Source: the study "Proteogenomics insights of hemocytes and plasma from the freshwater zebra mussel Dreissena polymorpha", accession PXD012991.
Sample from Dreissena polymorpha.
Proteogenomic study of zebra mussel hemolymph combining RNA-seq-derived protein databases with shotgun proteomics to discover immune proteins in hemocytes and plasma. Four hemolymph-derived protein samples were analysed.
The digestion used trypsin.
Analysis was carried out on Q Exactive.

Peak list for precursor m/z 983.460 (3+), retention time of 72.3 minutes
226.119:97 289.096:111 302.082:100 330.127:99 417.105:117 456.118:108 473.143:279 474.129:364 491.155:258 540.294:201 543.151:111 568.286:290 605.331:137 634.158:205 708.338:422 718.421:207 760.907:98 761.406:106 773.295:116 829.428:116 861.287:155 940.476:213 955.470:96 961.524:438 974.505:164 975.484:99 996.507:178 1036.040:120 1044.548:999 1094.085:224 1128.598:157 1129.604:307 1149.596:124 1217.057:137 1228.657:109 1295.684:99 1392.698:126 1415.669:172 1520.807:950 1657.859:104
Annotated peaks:
605.331 → y5
718.421 → y6 +I
996.507 → y8 +YD
1295.684 → y11 +LSV
1520.807 → y13 +PQ
760.907 → y13^2
1657.859 → y14 +H
829.428 → y14^2
1044.548 → y18^2
1094.085 → y19^2 +V
302.082 → b3 +C(+39.99)GT
417.105 → b4 +D
474.129 → b5 +G
634.158 → b6 +C(+57.02)
861.287 → b8 +QV
1036.040 → y18-17^2
1149.596 → y20-17^2
456.118 → b5-18
226.119 → internal-PQ
289.096 → internal-C(+57.02)Q
568.286 → internal-PSVFH
761.406 → y13^2 isotope
Plausible peptides:
1) C(+39.99)GTDGC(+57.02)QVPSVFHPQLSVYDISSQRK | possible, 40%